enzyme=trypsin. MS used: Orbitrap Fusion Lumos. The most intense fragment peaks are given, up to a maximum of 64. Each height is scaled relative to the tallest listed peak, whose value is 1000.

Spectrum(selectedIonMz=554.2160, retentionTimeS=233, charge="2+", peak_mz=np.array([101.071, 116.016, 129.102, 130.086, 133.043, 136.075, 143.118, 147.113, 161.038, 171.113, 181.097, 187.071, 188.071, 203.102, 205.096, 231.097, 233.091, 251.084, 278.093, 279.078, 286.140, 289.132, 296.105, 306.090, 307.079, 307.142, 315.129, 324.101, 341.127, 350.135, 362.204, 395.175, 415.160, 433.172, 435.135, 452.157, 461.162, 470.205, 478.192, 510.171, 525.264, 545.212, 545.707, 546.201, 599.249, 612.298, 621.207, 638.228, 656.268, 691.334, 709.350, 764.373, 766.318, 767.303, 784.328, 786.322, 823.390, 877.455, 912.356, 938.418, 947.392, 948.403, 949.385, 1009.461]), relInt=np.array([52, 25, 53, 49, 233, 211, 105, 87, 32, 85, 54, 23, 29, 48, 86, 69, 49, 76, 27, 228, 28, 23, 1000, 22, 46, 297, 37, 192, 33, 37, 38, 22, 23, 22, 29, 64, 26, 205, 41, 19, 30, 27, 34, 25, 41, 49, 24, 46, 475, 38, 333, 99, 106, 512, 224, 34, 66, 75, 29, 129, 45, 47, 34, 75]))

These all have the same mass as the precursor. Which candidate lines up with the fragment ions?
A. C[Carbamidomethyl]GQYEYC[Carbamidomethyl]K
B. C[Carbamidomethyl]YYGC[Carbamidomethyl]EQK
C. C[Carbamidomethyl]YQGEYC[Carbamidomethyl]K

(C)
For the b and y ions, the match counts are 6 for A, 4 for B and 10 for C.

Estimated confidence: 99%
What each peak is: 296.105 (a(2)) | 767.303 (y(6)-17) | 656.268 (y(5)) | 307.142 (y(2)) | 133.043 (a(1)) | 784.328 (y(6)) | 136.075 (immonium Y) | 470.205 (y(3)) | 324.101 (b(2)) | 766.318 (y(6)-18) | 147.113 (y(1)) | 452.157 (b(3)) | 129.102 (y(1)-18) | 101.071 (immonium Q) | 130.086 (y(1)-17) | 948.403 (y(7) 13C) | 638.228 (b(5)) | 947.392 (y(7)) | 478.192 (YQGE internal) | 599.249 (y(4)) | 350.135 (GEY internal) | 315.129 (QGE internal) | 545.707 (p-17^2+) | 435.135 (b(3)-17) | 545.212 (p-18^2+) | 289.132 (y(2)-18) | 187.071 (GE internal) | 306.090 (b(2)-18)